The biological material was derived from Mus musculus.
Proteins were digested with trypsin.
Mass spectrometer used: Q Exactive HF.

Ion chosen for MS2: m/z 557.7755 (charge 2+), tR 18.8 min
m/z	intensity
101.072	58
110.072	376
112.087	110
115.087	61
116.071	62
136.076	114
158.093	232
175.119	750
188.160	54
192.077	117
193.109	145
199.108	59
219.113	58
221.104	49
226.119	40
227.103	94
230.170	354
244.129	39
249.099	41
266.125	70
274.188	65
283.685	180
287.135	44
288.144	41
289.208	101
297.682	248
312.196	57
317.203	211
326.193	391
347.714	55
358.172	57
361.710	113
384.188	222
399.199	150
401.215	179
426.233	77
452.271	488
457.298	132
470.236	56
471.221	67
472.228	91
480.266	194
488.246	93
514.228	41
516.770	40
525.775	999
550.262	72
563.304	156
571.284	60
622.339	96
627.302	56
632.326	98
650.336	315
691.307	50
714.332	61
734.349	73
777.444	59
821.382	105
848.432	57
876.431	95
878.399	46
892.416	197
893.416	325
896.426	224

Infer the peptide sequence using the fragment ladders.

Taking the precursor at m/z 557.7755 with its charge of 2+, we get a neutral mass of 1113.536 Da.

y series from the C-terminal end, starting value H2O + H+ (19.018):
y1 175.119: +156.101 = R
y3 401.215: +226.096 = maybe E + P; order not shown
y4 488.246: +87.031 = S
Whole peptide (MH+) minus the last y ion: 626.30 = a gap, not read here

b ions in order from the N-terminus, measured from a proton (1.007):
b1 317.203: +316.196 = S with the terminal +229.16
b2 480.266: +163.063 = Y
b3 627.302: +147.036 = M(+15.99)
b4 714.332: +87.030 = S
Interval from the last b ion to the full peptide (MH+ less H2O): 382.20 = a gap, not read here

Putting the steps together: (+229.16)-SYM(+15.99)S[226.096 Da]R. This is not a full sequence.

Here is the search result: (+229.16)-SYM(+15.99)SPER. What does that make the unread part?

PE accounts for the 226.096 gap (calc. 226.095).
Total: 1113.533 Da calculated, 1113.536 Da from the precursor.

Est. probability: 99%
Ions assigned:
ion	m/z
precursor-CH4SO^2	525.775
y1	175.119
a2	452.271
cleaved tag	230.170
b4-CH4SO	650.336
y1-NH3	158.093
y3-NH3	384.188
b1	317.203
b2	480.266
y3	401.215
b3-CH4SO	563.304
imm(Y)	136.076
imm(R-NH3)	112.087
a1	289.208
b6-CH4SO	876.431
y4	488.246
y6-CH4SO	734.349
y4-NH3	471.221
b4	714.332
y5-CH4SO	571.284
y4-H2O	470.236
b3	627.302
y2-NH3	287.135